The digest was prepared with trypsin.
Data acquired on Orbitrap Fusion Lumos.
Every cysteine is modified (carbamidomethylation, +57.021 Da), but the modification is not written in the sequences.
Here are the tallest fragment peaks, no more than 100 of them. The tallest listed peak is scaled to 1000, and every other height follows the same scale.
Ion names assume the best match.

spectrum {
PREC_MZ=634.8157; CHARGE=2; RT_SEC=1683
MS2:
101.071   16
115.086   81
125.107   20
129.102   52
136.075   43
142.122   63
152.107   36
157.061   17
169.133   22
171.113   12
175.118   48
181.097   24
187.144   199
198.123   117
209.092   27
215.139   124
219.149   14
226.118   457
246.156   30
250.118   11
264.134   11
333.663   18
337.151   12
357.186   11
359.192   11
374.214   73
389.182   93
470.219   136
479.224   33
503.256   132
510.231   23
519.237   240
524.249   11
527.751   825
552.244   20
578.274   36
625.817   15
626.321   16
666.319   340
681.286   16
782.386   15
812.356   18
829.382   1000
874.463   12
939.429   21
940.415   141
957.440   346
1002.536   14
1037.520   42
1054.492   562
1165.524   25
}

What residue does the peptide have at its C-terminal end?
Arginine, symbol R.

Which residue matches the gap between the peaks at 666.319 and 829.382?
The spacing of 163.063 matches tyrosine (Y), whose residue mass is 163.063.

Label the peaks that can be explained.
mz,ion
101.071,imm(Q)
136.075,imm(Y)
175.118,y1
187.144,a2
198.123,internal-PQ-CO
215.139,b2
226.118,internal-PQ
246.156,y2
333.663,y5^2
357.186,y3-NH3
374.214,y3
389.182,internal-PQY
470.219,y7-H2O^2
479.224,y7^2
503.256,y4
519.237,y8-NH3^2
527.751,y8^2
552.244,internal-PQYY
578.274,y9^2
625.817,p-H2O^2
626.321,p-H2O^2 iso1
666.319,y5
681.286,internal-PQYYE
812.356,y6-NH3
829.382,y6
939.429,y7-H2O
940.415,y7-NH3
957.440,y7
1054.492,y8

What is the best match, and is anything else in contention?
LTPQYYEQAR (99%)

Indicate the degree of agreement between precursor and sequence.
Calculated m/z 634.8171 implies an error of -2.2 ppm.

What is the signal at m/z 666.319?
m/z 666.319 is y5: the last 5 residues (YEQAR), charge 1+.

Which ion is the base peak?
For m/z 829.382, the assignment is y6: the last 6 residues (YYEQAR), charge 1+.